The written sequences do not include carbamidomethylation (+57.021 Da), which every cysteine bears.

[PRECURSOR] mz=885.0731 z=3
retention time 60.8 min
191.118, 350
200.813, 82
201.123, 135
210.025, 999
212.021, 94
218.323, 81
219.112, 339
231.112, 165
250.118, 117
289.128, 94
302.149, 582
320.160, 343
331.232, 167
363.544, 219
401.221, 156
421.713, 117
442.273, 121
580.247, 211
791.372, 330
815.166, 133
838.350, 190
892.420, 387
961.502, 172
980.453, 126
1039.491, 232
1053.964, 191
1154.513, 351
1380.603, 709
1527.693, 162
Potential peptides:
1. AFTVQFGSCKFPEN[Deamidated]FTGCQDLAK (90%)
Modifications: deamidation on N14 | Elemental formula: C118H173N29O37S2 | Theoretical neutral mass: 2652.1989 Da | Error: -0.5 ppm | Matched intensity: 60% | Bond coverage: 10 of 22 | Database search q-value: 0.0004 | Protein match: Photosystem I reaction center subunit N, chloroplastic (PSAN, P49107) | Precursor neutral mass: 2652.197 Da | Order not shown by the fragments: A1-F2, V4-Q5, F6-K10, P12-E13, G17-D20, L21-K23
What each peak is: {"191.118": "a2", "201.123": "y2-NH3", "219.112": "b2", "302.149": "b3-H2O", "320.160": "b3", "331.232": "y3", "401.221": "b4-H2O", "791.372": "y7", "892.420": "y8", "1039.491": "y9", "1053.964": "y18++", "1154.513": "y10", "1380.603": "y12", "1527.693": "y13"}

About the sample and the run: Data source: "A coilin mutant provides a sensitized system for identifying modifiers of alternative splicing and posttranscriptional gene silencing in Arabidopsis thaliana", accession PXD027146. In terms of species, the sample is from Arabidopsis thaliana. The sample: strain: Col-0; material: seedlings; time: 2 weeks old. Cleavage enzyme: trypsin. Run on Q Exactive, fragmented with HCD.